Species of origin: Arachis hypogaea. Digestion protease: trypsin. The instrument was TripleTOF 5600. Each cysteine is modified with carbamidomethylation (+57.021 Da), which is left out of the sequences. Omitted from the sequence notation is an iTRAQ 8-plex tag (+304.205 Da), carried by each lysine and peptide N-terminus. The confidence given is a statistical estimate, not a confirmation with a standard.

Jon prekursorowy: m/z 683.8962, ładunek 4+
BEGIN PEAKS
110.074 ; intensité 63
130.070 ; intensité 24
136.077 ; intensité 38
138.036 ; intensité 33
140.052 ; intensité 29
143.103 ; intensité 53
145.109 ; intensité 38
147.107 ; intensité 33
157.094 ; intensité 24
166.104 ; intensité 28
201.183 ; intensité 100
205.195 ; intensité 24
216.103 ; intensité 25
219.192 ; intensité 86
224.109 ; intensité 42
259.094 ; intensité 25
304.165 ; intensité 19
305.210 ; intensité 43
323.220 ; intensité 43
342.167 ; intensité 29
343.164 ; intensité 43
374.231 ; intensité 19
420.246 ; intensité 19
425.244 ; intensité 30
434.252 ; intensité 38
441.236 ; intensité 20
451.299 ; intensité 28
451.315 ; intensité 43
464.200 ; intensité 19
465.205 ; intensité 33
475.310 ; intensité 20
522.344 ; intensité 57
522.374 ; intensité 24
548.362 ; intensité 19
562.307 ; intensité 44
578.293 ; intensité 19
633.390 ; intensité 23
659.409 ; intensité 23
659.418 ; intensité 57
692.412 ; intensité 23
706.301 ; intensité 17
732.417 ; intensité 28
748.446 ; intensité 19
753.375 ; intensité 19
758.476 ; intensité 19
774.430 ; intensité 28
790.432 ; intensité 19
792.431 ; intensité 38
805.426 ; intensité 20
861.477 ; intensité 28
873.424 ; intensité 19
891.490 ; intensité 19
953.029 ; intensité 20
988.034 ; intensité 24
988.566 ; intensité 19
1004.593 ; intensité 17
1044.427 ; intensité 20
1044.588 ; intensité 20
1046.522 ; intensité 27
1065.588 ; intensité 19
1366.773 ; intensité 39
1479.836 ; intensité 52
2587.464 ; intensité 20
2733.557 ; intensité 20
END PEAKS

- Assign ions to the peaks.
  110.07 imm(H) | 522.34 y2 | 659.42 y3 | 1479.84 b7 | 562.31 b2 | 305.21 whole tag | 451.32 y1 | 434.25 b1 | 861.48 b5 | 988.03 b12 2+ | 633.39 a3 | 758.48 y4 | 790.43 b4

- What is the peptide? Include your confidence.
  EQVEAWKPIVDAVHAK
Confidence in the match: confident

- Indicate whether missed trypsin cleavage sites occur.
  Zero.

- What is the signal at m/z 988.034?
  m/z 988.034 = b12 2+; the first 12 residues (EQVEAWKPIVDA), charge 2+.

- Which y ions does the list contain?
  y1, y2, y3 and y4.

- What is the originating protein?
  NADH:flavin oxidoreductase/NADH oxidase N-terminal domain-containing protein (Ahy_A05g024929, A0A445D778), residues 84 to 99 (not unique: other genes encoding it, 3).